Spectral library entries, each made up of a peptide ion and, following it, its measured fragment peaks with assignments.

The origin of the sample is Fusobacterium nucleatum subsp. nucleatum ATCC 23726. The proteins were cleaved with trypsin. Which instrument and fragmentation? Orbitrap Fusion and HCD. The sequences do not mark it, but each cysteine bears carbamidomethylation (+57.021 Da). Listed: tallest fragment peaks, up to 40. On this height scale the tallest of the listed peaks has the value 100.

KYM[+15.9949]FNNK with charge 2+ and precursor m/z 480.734
- 101.107,5.6 <a(1)>
- 104.053,9.1 <imm(M)>
- 110.071,18.1
- 120.081,12.7 <imm(F)>
- 129.102,100.0 <y(1)-H2O>
- 130.086,22.0 <y(1)-NH3>
- 136.076,23.6 <imm(Y)>
- 147.113,34.6 <y(1)>
- 166.061,9.1
- 173.457,6.7
- 175.119,7.1
- 195.077,6.8
- 226.119,7.5
- 230.082,5.1
- 234.145,6.8
- 237.135,7.3
- 244.130,7.4 <y(2)-NH3>
- 259.075,6.4
- 261.156,8.0 <y(2)>
- 278.154,7.9
- 285.135,8.2
- 292.166,5.0 <b(2)>
- 294.149,5.1
- 307.144,10.4
- 310.177,8.2
- 311.107,5.3
- 367.198,8.6
- 375.201,9.4 <y(3)>
- 407.132,12.2
- 407.164,15.4
- 416.252,7.2
- 470.206,6.3
- 522.270,8.8 <y(4)>
- 524.259,12.8
- 536.175,12.9
- 605.306,8.8 <y(5)-CH4SO>
- 676.263,5.6
- 751.344,5.3
- 768.370,13.1 <y(6)-CH4SO>
- 832.369,5.1 <y(6)>
Probability: 0.99

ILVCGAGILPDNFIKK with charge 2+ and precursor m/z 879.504
- 147.113,11.2 <y(1)>
- 175.119,17.5
- 187.145,31.7
- 199.181,61.6 <a(2)>
- 201.088,22.6
- 207.113,32.7
- 215.140,27.9
- 227.176,100.0 <b(2)>
- 235.108,18.9
- 260.107,11.2 <VC internal>
- 275.209,14.5 <y(2)>
- 286.177,15.9
- 289.097,25.4 <CGA internal>
- 327.131,14.7 <PDN internal>
- 346.119,15.1 <CGAG internal>
- 431.209,17.4
- 446.205,15.6
- 459.204,17.4
- 460.242,15.2
- 474.200,31.6 <PDNF internal>
- 487.300,13.7
- 559.289,18.3
- 570.258,10.7
- 572.288,12.5
- 587.285,29.1 <PDNFI internal>
- 649.406,26.9 <y(5)>
- 720.360,10.6
- 818.404,20.0
- 861.486,85.0 <y(7)>
- 933.431,15.1
- 974.570,43.0 <y(8)>
- 1080.499,18.2
- 1081.501,27.0
- 1144.675,25.6 <y(10)>
- 1173.566,11.9
- 1194.587,13.1
- 1272.735,28.4 <y(12)>
- 1288.591,16.6
- 1308.630,12.1
- 1432.766,14.5 <y(13)>
Probability: 0.99

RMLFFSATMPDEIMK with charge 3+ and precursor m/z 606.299
- 147.113,26.4 <y(1)>
- 173.129,15.6
- 187.144,39.1
- 197.129,31.3
- 205.098,25.6
- 213.087,22.2 <PD internal>
- 215.139,34.7
- 278.154,37.5 <y(2)>
- 296.198,19.6
- 301.188,38.5
- 342.130,77.0 <PDE internal>
- 366.684,19.4 <y(6)++>
- 389.186,13.0
- 391.239,12.0 <y(3)>
- 401.234,22.2 <b(3)>
- 427.220,18.9 <b(7)++>
- 455.215,42.9 <PDEI internal>
- 510.257,12.9
- 548.303,65.9 <b(4)>
- 570.261,30.9
- 586.256,14.6 <PDEIM internal>
- 635.308,12.1 <y(5)>
- 667.376,23.2 <a(5)>
- 683.345,18.8
- 695.372,35.8 <b(5)>
- 732.361,100.0 <y(6)>
- 754.408,12.1 <a(6)>
- 764.393,36.6 <b(6)-H2O>
- 782.403,30.2 <b(6)>
- 796.429,15.1
- 825.446,31.4 <a(7)>
- 853.441,35.1 <b(7)>
- 863.402,14.4 <y(7)>
- 897.477,28.1
- 926.493,22.4 <a(8)>
- 936.478,40.6 <b(8)-H2O>
- 954.488,19.5 <b(8)>
- 996.544,15.3
- 997.547,16.9
- 1098.596,12.1
Probability: 0.99